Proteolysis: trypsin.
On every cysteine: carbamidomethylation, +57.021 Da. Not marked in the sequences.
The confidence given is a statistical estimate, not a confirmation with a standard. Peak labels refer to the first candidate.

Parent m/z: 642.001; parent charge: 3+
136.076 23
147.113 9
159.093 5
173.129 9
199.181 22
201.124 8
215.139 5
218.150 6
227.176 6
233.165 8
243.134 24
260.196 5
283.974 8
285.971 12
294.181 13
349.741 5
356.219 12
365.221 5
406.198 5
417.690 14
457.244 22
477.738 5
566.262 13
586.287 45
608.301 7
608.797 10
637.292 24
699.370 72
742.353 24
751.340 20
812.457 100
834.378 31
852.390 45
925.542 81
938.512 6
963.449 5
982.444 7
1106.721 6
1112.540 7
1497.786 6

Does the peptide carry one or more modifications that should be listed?
Negative.

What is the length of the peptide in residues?
Residues: 16.

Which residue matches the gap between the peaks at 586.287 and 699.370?
The match is leucine or isoleucine (L/I): gap 113.083, residue mass 113.084.

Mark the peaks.
imm Y	136.08
y1	147.11
int. LL-CO	199.18
int. LE-CO	215.14
int. LL	227.18
int. LE	243.13
y2	294.18
int. LLE	356.22
int. LEY	406.20
b8-H2O++	417.69
y3	457.24
b5	566.26
y4	586.29
b6	637.29
y5	699.37
b7	751.34
y6	812.46
b8-H2O	834.38
b8	852.39
y7	925.54
b9-NH3	982.44
b10	1112.54

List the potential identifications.
EDHALANTFLLLEYFK [99%]